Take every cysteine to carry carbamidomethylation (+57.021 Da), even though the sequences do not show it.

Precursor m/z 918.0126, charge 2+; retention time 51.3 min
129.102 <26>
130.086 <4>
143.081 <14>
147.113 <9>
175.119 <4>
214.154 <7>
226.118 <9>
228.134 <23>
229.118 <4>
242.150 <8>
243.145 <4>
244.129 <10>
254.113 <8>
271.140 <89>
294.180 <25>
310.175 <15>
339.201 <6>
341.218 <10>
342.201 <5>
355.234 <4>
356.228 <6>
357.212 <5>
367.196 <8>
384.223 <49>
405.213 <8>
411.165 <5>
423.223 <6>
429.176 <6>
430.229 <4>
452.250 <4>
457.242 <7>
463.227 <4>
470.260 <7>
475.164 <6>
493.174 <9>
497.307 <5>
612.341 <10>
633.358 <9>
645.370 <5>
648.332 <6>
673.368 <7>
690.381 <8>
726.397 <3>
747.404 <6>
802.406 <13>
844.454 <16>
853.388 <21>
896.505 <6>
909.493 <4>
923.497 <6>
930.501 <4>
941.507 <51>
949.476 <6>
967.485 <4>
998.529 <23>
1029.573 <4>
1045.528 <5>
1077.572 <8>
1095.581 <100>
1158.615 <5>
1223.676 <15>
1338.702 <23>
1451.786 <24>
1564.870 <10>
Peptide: [Carbamyl]-VQILDKPGPPGGPIEFK
Match confidence: fairly high, 90%
PTMs: carbamylation on the N-terminus
Formula: C85H135N21O24
Theoretical neutral mass: 1833.9989 Da
Precursor mass error: +6.4 ppm
Explained intensity: 76%
Bond coverage: 15 of 16
From protein: Titin (TTN, Q8WZ42)
Residues: 27887-27903
Precursor neutral mass: 1834.011 Da
Stretches of unproven order: P13-I14
Fragment ions:
129.102,y1-H2O
130.086,y1-NH3
143.081,b1
147.113,y1
214.154,QI-CO internal
229.118,LD internal
242.150,QI internal
243.145,a2
244.129,DK internal
254.113,b2-NH3
271.140,b2
294.180,y2
342.201,ILD internal
355.234,QIL internal
356.228,a3
357.212,LDK internal
367.196,b3-NH3
384.223,b3
405.213,y3-H2O
423.223,y3
463.227,PGPPGG internal
470.260,QILD internal
497.307,b4
633.358,y5
690.381,y6
726.397,y14++
747.404,y7
844.454,y8
909.493,precursor-NH3++
923.497,y9-H2O
941.507,y9
998.529,y10
1077.572,y11-H2O
1095.581,y11
1223.676,y12
1338.702,y13
1451.786,y14
1564.870,y15

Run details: The sample was taken from Homo sapiens. Sample conditions: clinical group: histologically normal; time: fetal; material: heart; extract: basic reversed-phase peptide fractionation; method: basic reversed-phase fractionation, LTQ Orbitrap Elite; fraction: 12. The digestion used trypsin. Fragmentation: HCD.